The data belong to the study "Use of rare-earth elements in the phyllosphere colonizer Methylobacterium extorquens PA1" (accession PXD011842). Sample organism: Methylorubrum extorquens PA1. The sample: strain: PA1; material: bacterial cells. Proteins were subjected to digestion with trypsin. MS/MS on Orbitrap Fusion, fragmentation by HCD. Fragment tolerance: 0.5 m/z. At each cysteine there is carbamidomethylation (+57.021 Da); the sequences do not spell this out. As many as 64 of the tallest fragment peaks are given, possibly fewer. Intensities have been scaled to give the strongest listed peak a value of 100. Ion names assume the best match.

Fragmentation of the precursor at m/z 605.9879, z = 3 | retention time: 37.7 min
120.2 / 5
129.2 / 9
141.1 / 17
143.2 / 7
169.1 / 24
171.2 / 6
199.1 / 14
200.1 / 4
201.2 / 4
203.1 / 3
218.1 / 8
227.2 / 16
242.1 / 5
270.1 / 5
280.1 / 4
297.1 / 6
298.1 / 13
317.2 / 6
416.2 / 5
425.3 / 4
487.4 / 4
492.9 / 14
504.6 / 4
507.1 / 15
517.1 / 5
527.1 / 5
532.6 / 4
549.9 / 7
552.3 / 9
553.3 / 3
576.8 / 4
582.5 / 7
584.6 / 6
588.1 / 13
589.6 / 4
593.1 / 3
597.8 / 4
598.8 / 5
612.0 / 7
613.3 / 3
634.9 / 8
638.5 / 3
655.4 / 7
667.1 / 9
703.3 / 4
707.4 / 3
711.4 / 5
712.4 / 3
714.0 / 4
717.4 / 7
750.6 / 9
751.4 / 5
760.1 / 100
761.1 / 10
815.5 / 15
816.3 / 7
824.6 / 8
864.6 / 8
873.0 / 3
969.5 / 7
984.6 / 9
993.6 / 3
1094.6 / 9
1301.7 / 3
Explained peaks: y2 +AK (218.1); y3 +V (317.2); y4 +V (416.2); y5 +A (487.4); y7 +ET (717.4); y9 +EF (993.6); y10 +T (1094.6); y11++ +K (612.0); y13++ +AQ (711.4); y14++ +P (760.1); y14+++ (507.1); y15++ +E (824.6); y16++ +P (873.0); b2 +AP (169.1); b3 +E (298.1); b14++ (750.6); y1-H2O (129.2); y12-H2O++ (667.1); y15-H2O++ (815.5); b3-H2O (280.1); a2 (141.1); a3 (270.1); immonium F (120.2)
Best match: APEPAQKTEFETAVVAK
ID confidence: 99%
Mods: none
Monoisotopic mass: 1814.9414 Da
Share of listed intensity explained: 54%
Backbone bonds with an ion: 12 of 16
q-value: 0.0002
Residues the ladder does not order: A5-Q6, E9-F10, E11-T12, A16-K17